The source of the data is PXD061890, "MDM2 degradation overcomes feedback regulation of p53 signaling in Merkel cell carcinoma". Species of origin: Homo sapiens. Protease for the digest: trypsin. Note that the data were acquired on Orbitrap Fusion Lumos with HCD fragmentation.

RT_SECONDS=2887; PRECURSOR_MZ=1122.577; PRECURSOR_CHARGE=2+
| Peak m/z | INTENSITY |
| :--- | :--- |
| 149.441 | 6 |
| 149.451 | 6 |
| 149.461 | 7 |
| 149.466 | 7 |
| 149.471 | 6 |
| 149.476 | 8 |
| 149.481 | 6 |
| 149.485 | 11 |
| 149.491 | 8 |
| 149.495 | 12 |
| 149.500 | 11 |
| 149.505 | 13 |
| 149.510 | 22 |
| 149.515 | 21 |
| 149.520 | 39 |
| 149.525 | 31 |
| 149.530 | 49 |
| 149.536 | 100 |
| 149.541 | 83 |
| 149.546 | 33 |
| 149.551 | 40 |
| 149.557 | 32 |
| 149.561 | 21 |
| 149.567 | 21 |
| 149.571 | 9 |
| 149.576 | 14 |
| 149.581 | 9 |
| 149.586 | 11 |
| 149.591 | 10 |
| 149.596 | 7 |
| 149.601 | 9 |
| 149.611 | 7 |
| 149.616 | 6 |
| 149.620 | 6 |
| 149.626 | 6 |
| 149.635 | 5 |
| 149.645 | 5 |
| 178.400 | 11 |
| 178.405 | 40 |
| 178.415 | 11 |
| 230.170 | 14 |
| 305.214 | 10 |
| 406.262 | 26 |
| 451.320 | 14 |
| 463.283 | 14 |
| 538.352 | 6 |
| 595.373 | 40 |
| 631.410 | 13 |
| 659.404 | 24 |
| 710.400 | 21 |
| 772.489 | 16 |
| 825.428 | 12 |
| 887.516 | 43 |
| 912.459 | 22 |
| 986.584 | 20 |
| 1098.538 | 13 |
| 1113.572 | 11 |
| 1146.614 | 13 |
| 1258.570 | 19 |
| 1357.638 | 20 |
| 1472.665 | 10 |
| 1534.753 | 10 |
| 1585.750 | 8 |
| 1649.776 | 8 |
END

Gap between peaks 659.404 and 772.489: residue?
Between the peaks lies a gap of 113.085, matching leucine or isoleucine (L/I), for which the residue mass is 113.084.

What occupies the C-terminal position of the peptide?
Lysine, K.

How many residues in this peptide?
Its length is 15 residues.

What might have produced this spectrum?
[TMTpro]-TGPVLDVC[Carbamidomethyl]WSDDGSK[TMTpro]
Probability correct: 0.99
Other candidates: none in contention

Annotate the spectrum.
887.52 (b6); 595.37 (y3); 406.26 (b1); 659.40 (b4); 912.46 (y6); 710.40 (y4); 986.58 (b7); 1357.64 (y9); 1258.57 (y8); 772.49 (b5); 451.32 (y1); 463.28 (b2); 1098.54 (y7); 1146.61 (b8); 631.41 (a4); 825.43 (y5); 1113.57 (prec-H2O^2+); 1472.67 (y10); 1534.75 (b11); 305.21 (whole tag); 1585.75 (y11); 1649.78 (b12); 538.35 (y2)

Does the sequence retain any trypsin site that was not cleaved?
Missed cleavages: none.